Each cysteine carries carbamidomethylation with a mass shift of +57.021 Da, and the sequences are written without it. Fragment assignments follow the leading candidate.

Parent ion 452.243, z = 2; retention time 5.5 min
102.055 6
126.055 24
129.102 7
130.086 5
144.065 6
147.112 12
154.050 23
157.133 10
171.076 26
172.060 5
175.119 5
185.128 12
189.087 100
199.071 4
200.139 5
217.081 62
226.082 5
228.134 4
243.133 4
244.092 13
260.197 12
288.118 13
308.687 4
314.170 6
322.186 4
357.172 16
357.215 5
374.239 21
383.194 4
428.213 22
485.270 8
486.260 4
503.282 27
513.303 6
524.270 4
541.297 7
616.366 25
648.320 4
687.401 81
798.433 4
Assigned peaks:
147.112	y1
260.197	y2
374.239	y3
503.282	y4
616.366	y5
308.687	y5(2+)
687.401	y6
217.081	b2
288.118	b3
129.102	y1-18
130.086	y1-17
357.215	y3-17
485.270	y4-18
486.260	y4-17
199.071	b2-18
383.194	b4-18
102.055	a1
189.087	a2
157.133	internal-AL-28
185.128	internal-AL
200.139	internal-NL-28
226.082	internal-EN-18
228.134	internal-NL
243.133	internal-LE
244.092	internal-EN
314.170	internal-ALE
428.213	internal-ALEN
Peptide: ESALENLK, probability 95%
Formula: C38H66N10O15
Monoisotopic mass: 902.4709 Da
Explained intensity: 78%

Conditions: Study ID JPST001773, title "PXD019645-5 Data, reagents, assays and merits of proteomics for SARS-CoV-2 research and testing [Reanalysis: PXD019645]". The proteins were cleaved with trypsin. Recorded on Orbitrap Fusion Lumos.